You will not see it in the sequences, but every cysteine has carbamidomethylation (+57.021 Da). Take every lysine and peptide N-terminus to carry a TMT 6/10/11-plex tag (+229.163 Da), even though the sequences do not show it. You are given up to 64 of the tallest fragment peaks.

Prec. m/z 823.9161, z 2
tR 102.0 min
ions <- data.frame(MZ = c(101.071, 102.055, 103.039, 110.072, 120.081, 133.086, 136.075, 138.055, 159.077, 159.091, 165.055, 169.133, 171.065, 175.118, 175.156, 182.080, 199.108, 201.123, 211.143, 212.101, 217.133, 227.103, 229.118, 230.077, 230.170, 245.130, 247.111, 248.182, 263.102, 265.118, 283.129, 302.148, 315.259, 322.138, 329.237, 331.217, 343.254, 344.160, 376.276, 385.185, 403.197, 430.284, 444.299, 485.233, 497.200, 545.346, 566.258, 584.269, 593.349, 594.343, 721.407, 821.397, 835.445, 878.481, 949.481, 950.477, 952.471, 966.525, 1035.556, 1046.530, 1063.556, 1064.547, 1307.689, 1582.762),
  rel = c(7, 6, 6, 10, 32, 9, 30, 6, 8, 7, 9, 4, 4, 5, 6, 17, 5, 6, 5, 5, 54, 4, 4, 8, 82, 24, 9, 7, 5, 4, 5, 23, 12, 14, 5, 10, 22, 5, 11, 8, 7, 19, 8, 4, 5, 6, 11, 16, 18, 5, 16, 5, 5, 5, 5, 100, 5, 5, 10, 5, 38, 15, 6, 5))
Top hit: LSYQNDLPFGTY
Conf.: secure, 99%
Monoisotopic mass: 1645.8191 Da; Error: -0.9 ppm; Explained intensity: 73%; Cleavages seen: 10 of 11; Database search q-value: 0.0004; Measured neutral mass: 1645.818 Da; Termini: one end was not made by the enzyme
Fragment assignments: imm(Q) at 101.071; imm(F) at 120.081; imm(Y) at 136.075; int. GT at 159.077; y1 at 182.080; int. DL-CO at 201.123; int. LP at 211.143; int. PF-CO at 217.133; int. DL at 229.118; int. ND at 230.077; tag ion at 230.170; int. PF at 245.130; y2-H2O at 265.118; y2 at 283.129; int. PFG at 302.148; a1 at 315.259; y3-H2O at 322.138; b1 at 343.254; int. PFGT at 403.197; b2 at 430.284; y5-H2O at 566.258; y5 at 584.269; b3 at 593.349; b4 at 721.407; b5 at 835.445; b6 at 950.477; b7-NH3 at 1046.530; b7 at 1063.556; b9 at 1307.689

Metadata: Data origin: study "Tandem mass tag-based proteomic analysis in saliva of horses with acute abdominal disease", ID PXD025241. Sample: Equus caballus. Experimental condition: material: saliva; mixed conditions: acute abdominal disease and healthy horses with pooled internal standard. Protein cleavage by trypsin. Instrument = Q Exactive Plus.